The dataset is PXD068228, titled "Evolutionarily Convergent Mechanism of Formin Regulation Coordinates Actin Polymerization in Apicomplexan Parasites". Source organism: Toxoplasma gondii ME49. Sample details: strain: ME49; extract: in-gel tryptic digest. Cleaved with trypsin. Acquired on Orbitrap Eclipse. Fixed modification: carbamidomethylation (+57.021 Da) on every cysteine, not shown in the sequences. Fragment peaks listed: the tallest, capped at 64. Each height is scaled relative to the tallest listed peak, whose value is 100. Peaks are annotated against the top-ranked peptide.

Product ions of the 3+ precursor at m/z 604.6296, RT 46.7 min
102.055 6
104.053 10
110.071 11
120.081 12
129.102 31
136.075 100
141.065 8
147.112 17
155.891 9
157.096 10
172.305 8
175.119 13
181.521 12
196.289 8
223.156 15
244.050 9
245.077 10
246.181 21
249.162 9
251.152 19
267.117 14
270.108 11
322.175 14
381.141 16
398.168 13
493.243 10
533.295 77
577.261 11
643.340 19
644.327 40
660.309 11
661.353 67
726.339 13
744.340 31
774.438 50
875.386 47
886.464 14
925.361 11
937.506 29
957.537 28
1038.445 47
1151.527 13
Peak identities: 147.112 [y1] | 246.181 [y2] | 533.295 [y5] | 661.353 [y6] | 774.438 [y7] | 937.506 [y8] | 744.340 [b6] | 875.386 [b7] | 1038.445 [b8] | 1151.527 [b9] | 129.102 [y1-H2O] | 643.340 [y6-H2O] | 644.327 [y6-NH3] | 322.175 [y6-H2O 2+] | 726.339 [b6-H2O] | 245.077 [int. ED] | 102.055 [immonium E] | 104.053 [immonium M] | 136.075 [immonium Y]
Best hit: IKEEDEMYLQGTEVK [almost certain, 99%]
Elemental formula: C78H126N18O29S | Theoretical neutral mass: 1810.8659 Da | Mass error: +0.6 ppm | Matched intensity: 70% | Bond coverage: 7 of 14 | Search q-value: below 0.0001 | Residues whose order the peaks leave open: I1-E6, G11-E13